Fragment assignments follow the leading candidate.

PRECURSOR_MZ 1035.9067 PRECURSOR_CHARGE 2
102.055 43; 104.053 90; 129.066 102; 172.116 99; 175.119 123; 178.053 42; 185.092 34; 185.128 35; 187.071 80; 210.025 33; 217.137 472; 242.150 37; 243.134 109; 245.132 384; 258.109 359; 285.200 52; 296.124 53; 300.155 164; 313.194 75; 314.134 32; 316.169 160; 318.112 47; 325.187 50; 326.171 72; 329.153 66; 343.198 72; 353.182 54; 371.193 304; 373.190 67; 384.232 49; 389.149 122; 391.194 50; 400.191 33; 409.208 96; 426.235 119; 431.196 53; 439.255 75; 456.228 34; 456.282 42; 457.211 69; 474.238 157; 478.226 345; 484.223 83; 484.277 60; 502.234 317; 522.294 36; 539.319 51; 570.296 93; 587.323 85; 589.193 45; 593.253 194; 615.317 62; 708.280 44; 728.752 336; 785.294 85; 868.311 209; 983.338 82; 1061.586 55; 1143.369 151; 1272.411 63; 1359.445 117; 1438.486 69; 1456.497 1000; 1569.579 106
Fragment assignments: y12+ at 1456.497; a2+ at 217.137; b2+ at 245.132; int AGE at 258.109; y4+ at 478.226; y12++ at 728.752; b5+ at 502.234; int LAGE at 371.193; y7+ at 868.311; y5+ at 593.253; int GEL at 300.155; b3+ at 316.169; a5+ at 474.238; y9+ at 1143.369; y1+ at 175.119; y11+ at 1359.445; int EL at 243.134; y13+ at 1569.579; int AG at 129.066; M immonium at 104.053; y13++ at 785.294; a6+ at 587.323; b5-H2O+ at 484.223; y8+ at 983.338; int GE at 187.071; y12-H2O+ at 1438.486; b4+ at 373.190; y10+ at 1272.411; b6+ at 615.317; int PSE-H2O at 296.124; y3+ at 391.194; int PSEC(+57.02)D at 589.193; y6+ at 708.280; E immonium at 102.055; int LAG at 242.150; int LA at 185.128; int PS at 185.092; int PSE at 314.134
Candidate peptides:
- MLAGELPSEC(+57.02)DC(+57.02)DDSSER, probability 0.99
Modifications: carbamidomethylation on C10 and carbamidomethylation on C12
Formula: C79H127N23O36S3
Bonds covered: 15 of 17
Protein: Uncharacterized protein (BOX15_Mlig031165g1, A0A267DNS2)
Stretches of unproven order: M1-L2, S16-E17

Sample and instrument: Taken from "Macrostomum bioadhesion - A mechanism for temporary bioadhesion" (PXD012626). The sample was prepared from Macrostomum lignano. Recorded for this sample: strain: DV1; material: tail tissue; extract: deglycosylated. Protease: trypsin. MS instrument: Q Exactive | fragmentation: HCD.